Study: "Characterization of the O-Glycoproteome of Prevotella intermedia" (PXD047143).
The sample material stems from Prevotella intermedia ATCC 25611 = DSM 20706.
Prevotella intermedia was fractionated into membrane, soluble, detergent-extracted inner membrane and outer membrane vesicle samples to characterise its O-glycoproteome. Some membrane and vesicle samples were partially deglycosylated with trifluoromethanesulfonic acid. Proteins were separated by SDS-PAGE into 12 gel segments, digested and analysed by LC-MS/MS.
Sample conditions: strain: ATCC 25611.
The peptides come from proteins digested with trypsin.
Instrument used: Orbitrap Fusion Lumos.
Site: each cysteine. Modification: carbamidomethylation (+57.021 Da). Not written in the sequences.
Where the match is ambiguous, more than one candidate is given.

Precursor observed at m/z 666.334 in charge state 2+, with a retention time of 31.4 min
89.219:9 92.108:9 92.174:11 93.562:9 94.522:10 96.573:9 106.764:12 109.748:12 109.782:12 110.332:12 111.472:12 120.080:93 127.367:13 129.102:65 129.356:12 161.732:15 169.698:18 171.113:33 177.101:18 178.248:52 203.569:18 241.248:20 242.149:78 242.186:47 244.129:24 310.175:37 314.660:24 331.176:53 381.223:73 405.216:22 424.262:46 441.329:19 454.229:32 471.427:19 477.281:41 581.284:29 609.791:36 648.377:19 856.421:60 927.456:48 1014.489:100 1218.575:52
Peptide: IGFSATYDKW(+15.99)K 0.75
Identified fragments: 477.281 = y3; 856.421 = y6; 927.456 = y7; 1014.489 = y8; 581.284 = y9(2+); 1218.575 = y10; 609.791 = y10(2+); 171.113 = b2; 405.216 = b4; 129.102 = y1-H2O; 331.176 = y2-H2O; 120.080 = imm(F)